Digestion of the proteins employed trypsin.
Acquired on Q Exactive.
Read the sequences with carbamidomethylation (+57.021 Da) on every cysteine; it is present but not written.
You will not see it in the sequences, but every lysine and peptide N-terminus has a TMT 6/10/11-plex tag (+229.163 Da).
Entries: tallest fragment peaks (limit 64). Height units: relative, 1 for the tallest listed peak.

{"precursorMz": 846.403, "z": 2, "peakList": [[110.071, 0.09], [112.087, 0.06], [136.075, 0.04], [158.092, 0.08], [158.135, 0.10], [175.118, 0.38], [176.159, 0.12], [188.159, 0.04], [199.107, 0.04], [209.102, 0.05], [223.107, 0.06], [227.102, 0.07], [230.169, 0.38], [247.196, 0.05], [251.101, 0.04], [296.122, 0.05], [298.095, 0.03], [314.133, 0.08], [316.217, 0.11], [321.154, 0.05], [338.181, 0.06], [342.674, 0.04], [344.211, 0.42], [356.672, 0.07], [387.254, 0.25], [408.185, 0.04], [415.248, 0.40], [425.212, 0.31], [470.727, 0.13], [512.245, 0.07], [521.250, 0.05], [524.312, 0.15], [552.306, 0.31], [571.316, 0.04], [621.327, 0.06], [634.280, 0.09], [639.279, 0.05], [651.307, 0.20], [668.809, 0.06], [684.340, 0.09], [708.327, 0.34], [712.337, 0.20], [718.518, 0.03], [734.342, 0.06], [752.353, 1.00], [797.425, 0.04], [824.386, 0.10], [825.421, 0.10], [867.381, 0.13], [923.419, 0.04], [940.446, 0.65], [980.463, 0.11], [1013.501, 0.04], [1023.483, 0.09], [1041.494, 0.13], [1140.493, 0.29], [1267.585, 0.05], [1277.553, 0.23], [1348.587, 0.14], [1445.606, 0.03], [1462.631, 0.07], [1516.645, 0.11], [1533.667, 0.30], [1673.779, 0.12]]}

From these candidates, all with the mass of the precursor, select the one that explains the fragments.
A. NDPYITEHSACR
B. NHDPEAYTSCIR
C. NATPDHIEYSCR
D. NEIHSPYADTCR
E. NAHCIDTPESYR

Result: E, NAHCIDTPESYR.

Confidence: confident
Assignments:
110.071	imm(H)
112.087	imm(R-NH3)
136.075	imm(Y)
158.092	y1-NH3
175.118	y1
199.107	int. TP
209.102	int. AH
223.107	int. SY-CO
227.102	int. PE
230.169	whole tag
251.101	int. SY
296.122	int. DTP-H2O
298.095	int. HC
314.133	int. DTP
316.217	a1
321.154	y2-NH3
338.181	y2
344.211	b1
387.254	a2
408.185	y3-NH3
415.248	b2
425.212	y3
470.727	b6++
512.245	b7-H2O++
521.250	b7++
524.312	a3
552.306	b3
634.280	y5-NH3
639.279	y10++
651.307	y5
668.809	b10-H2O++
684.340	a4
712.337	b4
734.342	y6-H2O
752.353	y6
797.425	a5
825.421	b5
867.381	y7
923.419	b6-NH3
940.446	b6
980.463	y8
1013.501	a7
1023.483	b7-H2O
1041.494	b7
1140.493	y9
1267.585	b9
1277.553	y10
1348.587	y11